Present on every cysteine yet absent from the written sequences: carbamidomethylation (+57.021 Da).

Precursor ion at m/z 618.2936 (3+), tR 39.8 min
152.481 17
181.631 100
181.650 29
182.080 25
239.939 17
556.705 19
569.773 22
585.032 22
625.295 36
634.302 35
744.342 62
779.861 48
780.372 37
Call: RISLEDHAESEYGAIY 0.90
Mods: none; Elemental formula: C81H121N21O29; Monoisotopic mass: 1851.8639 Da; Precursor mass error: -2.7 ppm; Matched intensity: 49%; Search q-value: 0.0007; Taxon: Saccharomyces cerevisiae; Neutral mass: 1851.859 Da; Cleavage: one end was not made by the enzyme
Ion assignments: 744.342: b13++, 779.861: b14++, 625.295: b11-H2O++, 634.302: b11++, 182.080: y1+, 569.773: b10++

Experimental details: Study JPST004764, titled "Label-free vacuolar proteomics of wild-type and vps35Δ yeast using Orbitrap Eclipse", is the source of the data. The origin of the sample is Saccharomyces cerevisiae. The study asks which proteins, especially retromer cargoes, accumulate in the vacuole when the retromer subunit Vps35 is missing. Vacuoles were isolated from wild-type and vps35 deletion budding yeast grown to stationary phase and compared by label-free proteomics. Sample details: strain: BY4741; material: isolated vacuoles; genotype: wild type; time: stationary phase. Proteins were digested with trypsin. Setup: Orbitrap Eclipse, HCD.